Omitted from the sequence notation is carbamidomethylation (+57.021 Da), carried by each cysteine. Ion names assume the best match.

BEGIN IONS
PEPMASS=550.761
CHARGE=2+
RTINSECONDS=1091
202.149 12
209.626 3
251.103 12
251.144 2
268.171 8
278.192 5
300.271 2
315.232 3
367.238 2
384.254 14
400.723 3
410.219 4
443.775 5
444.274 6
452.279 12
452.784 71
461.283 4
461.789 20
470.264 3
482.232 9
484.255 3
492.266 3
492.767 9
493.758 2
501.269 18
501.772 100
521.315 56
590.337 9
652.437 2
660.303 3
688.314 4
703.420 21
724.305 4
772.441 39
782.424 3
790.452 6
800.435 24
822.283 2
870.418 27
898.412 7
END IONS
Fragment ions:
b2-H3PO4+: 202.149
y2-NH3+: 251.144
y2+: 268.171
b3-H3PO4+: 315.232
y3+: 367.238
b4-H3PO4+: 482.232
p-H3PO4++: 501.772
y5+: 521.315
y6-H3PO4+: 590.337
y6+: 688.314
y7-H3PO4+: 703.420
y8-H3PO4+: 870.418
Peptide call: K[+4.0251]S[+79.9663]LS[+79.9663]PGVSR[+6.0201]
Match probability: 99%
Modified residues: a SILAC label on K1, phosphorylation on S2, phosphorylation on S4 and a heavy SILAC label on R9
Chemical formula: C33[13C]6H69[2H]4N13O19P2
Share of listed intensity explained: 47%
Bonds covered: 4 of 8
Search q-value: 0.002
From protein: Apoptotic chromatin condensation inducer in the nucleus (ACIN1, Q9UKV3)
Precursor neutral mass: 1099.507 Da
Order not shown by the fragments: K1-L3, P5-G6, S8-R9

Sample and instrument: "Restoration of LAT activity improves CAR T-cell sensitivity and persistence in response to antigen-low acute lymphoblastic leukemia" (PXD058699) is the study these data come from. Material from Homo sapiens was analysed. Sample details: strain: Jurkat (CD22BBz CAR clone) co-incubated with NALM6; material: cells; time: 15 min co-incubation; extract: phosphopeptides (TiO2 and Fe-NTA enrichment); fraction: high pH fraction 5. Protease used: trypsin. Spectra were acquired by HCD fragmentation; the instrument was Q Exactive HF-X.